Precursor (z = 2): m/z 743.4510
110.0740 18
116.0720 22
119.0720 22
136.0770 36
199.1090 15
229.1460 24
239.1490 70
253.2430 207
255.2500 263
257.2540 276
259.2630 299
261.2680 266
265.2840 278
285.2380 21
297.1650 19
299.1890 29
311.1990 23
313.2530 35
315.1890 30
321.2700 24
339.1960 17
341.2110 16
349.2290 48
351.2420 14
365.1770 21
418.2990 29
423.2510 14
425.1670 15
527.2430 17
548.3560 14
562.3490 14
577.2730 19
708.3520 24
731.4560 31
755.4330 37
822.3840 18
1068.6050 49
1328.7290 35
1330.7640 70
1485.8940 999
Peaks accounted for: y6 = 755.43, y9 +ALE = 1068.61, b1 +[+304.2071]-I = 418.30, b4 +ALE = 731.46, prec = 1485.89
Top hit: [+304.2071]-IALEPEQILR
Posterior probability: 60%
Measured neutral mass: 1484.887 Da

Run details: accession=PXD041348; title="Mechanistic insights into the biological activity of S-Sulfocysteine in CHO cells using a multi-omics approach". The sample was prepared from Cricetulus griseus. Conditions of this sample: run type: fraction series; strain: CHO-K1 GS; material: cells; extract: tryptic peptides, high pH reversed-phase fraction; fraction: fraction 2. Digested with trypsin. Which instrument? timsTOF Pro.